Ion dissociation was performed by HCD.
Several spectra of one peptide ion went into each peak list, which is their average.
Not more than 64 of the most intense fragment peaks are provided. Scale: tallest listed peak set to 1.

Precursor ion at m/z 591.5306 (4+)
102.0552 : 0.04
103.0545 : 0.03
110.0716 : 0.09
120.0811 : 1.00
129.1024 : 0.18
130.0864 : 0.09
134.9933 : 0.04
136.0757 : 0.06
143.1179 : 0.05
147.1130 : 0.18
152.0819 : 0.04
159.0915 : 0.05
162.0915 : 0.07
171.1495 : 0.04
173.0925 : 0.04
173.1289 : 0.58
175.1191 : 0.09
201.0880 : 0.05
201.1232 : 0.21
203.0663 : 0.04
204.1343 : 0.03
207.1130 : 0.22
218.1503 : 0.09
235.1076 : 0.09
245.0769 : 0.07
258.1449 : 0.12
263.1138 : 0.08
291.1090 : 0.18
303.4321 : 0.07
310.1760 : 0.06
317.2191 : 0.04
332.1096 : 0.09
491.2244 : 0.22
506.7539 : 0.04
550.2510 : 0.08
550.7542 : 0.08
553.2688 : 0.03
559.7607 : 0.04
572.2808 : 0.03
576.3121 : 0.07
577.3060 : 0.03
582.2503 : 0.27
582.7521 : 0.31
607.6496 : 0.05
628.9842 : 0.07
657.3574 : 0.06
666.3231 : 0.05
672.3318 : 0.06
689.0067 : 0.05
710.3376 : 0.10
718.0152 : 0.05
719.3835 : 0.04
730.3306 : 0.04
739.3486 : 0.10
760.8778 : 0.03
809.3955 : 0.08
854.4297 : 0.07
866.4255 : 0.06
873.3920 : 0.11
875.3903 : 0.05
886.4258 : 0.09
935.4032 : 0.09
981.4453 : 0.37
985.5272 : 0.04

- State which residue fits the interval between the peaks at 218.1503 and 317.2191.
  The residue matching the gap of 99.0688 is valine (V), residue mass 99.0684.

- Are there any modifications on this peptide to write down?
  Yes, it carries oxidation on M10 and oxidation on M15.

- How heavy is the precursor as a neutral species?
  The value is 2362.093 Da, the product of (m/z − 1.00728) and 4.

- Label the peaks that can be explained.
  147.1130 [y1 +K] | 218.1503 [y2 +A] | 317.2191 [y3 +V] | 866.4255 [y8] | 760.8778 [y14(2+)] | 553.2688 [y15(3+) +H] | 572.2808 [y16(3+) +G] | 886.4258 [y17(2+) +G] | 628.9842 [y18(3+) +I] | 710.3376 [y20(3+) +DE] | 739.3486 [y21(3+) +S] | 235.1076 [b2 +FS] | 873.3920 [b16(2+)] | 129.1024 [y1-18] | 130.0864 [y1-17] | 201.1232 [y2-17] | 854.4297 [y17-64(2+)] | 207.1130 [a2] | 332.1096 [internal SDE] | 102.0552 [imm(E)] | 110.0716 [imm(H)] | 120.0811 [imm(F)]

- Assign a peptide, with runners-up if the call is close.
  FSDEIGGHLM(+15.99)SGHIM(+15.99)TTAEVAK - firm

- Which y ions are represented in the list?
  y1, y2, y3, y8, y14, y15, y16, y17, y18, y20 and y21.

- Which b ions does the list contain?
  b2 and b16.

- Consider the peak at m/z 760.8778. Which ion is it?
  m/z 760.8778 is labelled y14(2+), which refers to the last 14 residues (LMSGHIMTTAEVAK), charge 2+.

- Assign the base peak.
  m/z 120.0811 is identified as imm(F), representing the immonium ion of phenylalanine.